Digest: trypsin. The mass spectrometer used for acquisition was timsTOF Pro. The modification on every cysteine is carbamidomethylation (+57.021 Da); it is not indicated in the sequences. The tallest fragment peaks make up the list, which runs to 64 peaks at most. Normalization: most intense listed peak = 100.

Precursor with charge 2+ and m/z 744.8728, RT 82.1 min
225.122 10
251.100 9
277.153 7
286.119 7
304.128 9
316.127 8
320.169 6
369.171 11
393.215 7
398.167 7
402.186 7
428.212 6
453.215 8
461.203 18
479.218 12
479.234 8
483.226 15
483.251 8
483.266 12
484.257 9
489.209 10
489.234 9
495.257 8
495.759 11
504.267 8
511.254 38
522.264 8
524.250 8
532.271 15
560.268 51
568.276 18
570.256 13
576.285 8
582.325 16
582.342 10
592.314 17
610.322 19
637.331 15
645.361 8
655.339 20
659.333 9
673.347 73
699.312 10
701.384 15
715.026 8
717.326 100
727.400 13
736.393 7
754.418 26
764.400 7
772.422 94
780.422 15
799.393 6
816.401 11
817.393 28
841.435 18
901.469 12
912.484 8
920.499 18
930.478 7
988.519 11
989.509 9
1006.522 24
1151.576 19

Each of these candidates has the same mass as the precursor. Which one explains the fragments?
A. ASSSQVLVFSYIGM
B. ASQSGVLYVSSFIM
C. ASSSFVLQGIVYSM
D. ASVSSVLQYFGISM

ASSSQVLVFSYIGM (A). Matching b and y ions: 10 for A, 0 for B, 0 for C and 2 for D.

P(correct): 99%
Fragment assignments: {"YI internal": 277.153, "y3": 320.169, "b5": 461.203, "y4": 483.226, "FSYI internal": 511.254, "a6": 532.271, "b6": 560.268, "y5": 570.256, "a7": 645.361, "b7-18": 655.339, "b7": 673.347, "y6-18": 699.312, "y6": 717.326, "b8-18": 754.418, "b8": 772.422, "y7": 816.401, "b9-18": 901.469, "b10-18": 988.519, "b10-17": 989.509, "b10": 1006.522, "b11-18": 1151.576}